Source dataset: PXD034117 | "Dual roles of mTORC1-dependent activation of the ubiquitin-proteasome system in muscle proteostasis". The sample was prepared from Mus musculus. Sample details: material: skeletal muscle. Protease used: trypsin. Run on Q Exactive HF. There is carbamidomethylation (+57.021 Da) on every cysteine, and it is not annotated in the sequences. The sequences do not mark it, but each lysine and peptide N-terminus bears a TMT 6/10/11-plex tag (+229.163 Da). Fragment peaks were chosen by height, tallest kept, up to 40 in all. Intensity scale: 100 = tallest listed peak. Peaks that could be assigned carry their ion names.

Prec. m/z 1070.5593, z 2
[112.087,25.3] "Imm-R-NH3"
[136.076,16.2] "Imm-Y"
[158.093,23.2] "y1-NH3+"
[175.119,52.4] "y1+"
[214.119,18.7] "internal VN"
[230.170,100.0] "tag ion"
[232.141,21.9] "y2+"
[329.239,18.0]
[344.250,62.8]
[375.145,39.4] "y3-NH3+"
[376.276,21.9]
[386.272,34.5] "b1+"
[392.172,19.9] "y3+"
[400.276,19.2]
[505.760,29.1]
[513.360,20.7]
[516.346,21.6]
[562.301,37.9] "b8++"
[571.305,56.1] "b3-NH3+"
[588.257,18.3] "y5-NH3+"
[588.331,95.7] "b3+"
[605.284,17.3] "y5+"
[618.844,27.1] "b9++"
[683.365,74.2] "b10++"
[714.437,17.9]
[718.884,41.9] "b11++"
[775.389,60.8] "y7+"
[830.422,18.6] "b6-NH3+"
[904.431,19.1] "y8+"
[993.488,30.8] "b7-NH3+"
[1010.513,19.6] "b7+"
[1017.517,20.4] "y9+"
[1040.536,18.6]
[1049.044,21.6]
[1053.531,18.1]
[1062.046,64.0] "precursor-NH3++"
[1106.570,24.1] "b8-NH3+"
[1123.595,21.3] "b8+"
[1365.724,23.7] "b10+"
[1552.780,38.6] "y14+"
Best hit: RSDTGTYIIEAVNVCGR
Certainty: 99%
Alternatives: none found
Mods: only the fixed ones | Molecular formula: C87[13C]4H151N26[15N]O30S | Precursor mass error: +4.4 ppm | Explained intensity: 80% | Bonds covered: 11 of 16 | Stretches of unproven order: S2-D3, T4-Y7, N13-V14